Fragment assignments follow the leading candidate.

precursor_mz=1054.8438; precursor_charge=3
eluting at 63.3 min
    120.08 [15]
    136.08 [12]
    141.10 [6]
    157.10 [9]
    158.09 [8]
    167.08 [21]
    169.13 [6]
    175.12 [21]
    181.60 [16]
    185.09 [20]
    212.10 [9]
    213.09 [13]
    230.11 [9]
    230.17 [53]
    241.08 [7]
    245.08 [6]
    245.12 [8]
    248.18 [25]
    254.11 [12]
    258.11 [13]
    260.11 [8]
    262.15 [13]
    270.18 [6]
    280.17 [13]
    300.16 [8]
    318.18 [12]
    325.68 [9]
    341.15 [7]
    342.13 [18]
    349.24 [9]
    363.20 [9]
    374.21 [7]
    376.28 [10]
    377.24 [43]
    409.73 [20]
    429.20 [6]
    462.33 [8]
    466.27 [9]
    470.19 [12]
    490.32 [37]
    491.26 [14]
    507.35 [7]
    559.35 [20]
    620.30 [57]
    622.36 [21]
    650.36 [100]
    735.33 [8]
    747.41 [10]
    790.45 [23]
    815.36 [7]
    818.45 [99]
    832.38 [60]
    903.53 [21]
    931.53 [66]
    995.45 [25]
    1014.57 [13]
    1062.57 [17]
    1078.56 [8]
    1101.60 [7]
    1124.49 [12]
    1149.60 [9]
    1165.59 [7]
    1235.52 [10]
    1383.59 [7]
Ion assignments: y1 +R at 175.12; y2 +S at 262.15; y3 +T at 363.20; y4 +Q at 491.26; y5 +E at 620.30; y6 +D at 735.33; y7 +P at 832.38; y8 +Y at 995.45; y9 +E at 1124.49; y11 +MQ at 1383.59; b1 +[TMT6plex]-F at 377.24; b2 +L at 490.32; b3 +C[Carbamidomethyl] at 650.36; b4 +P at 747.41; b5 +A at 818.45; b6 +I at 931.53; b7 +M[Oxidation] at 1078.56; b8 +S at 1165.59; y1-NH3 at 158.09; y2-NH3 at 245.12; y7-NH3 at 815.36; y10-NH3 at 1235.52; b7-CH4SO at 1014.57; b8-CH4SO at 1101.60; a1 at 349.24; a2 at 462.33; a3 at 622.36; a5 at 790.45; a6 at 903.53; internal-SP-CO at 157.10; internal-SP-H2O at 167.08; internal-SP at 185.09; internal-QT-H2O at 212.10; internal-PD at 213.09; internal-QT at 230.11; internal-DE at 245.08; internal-QE at 258.11; internal-MQ at 260.11; internal-LFG at 318.18; internal-PDE at 342.13; internal-PDEQ at 470.19; immonium F at 120.08; immonium Y at 136.08; tag ion at 230.17
ID: [TMT6plex]-FLC[Carbamidomethyl]PAIM[Oxidation]SPSLFGLMQEYPDEQTSR
Confidence in the match: 65%
Other possibilities: [TMT6plex]-FLC[Carbamidomethyl]PAIMSPSLFGLM[Oxidation]QEYPDEQTSR [30%]
Positional isomers that this scan does not fully resolve.

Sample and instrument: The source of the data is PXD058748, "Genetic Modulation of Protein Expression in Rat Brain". The sample derives from Rattus norvegicus. Experimental condition: material: whole brain. Enzyme used for proteolysis: trypsin. Tandem mass spectra were obtained on Orbitrap Fusion by means of HCD fragmentation.